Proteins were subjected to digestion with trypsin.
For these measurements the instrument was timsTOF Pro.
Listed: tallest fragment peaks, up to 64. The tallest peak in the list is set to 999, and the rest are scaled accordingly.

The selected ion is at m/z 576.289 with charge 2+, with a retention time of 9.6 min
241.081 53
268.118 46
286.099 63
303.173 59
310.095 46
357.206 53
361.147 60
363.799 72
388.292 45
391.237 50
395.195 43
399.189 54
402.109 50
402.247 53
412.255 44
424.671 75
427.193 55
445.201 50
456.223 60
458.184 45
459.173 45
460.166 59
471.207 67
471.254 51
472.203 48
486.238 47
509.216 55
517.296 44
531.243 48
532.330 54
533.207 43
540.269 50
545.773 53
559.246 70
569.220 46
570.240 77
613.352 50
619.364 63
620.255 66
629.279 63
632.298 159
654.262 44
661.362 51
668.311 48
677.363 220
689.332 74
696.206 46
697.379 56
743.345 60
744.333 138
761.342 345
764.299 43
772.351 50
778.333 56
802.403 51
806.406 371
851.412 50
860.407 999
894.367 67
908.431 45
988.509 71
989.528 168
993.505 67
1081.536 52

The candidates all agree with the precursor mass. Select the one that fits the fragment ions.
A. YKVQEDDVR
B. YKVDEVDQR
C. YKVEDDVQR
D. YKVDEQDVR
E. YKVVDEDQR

C. The counts of b and y ions that match are 4 for A, 5 for B, 7 for C, 4 for D and 5 for E.

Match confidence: very high, 99%
Interpreted peaks: [(860.407, "y7"), (761.342, "y6"), (632.298, "y5"), (988.509, "y8"), (743.345, "y6-H2O"), (303.173, "y2"), (402.247, "y3"), (391.237, "b3"), (486.238, "y8-NH3 2+"), (459.173, "int(VEDD)")]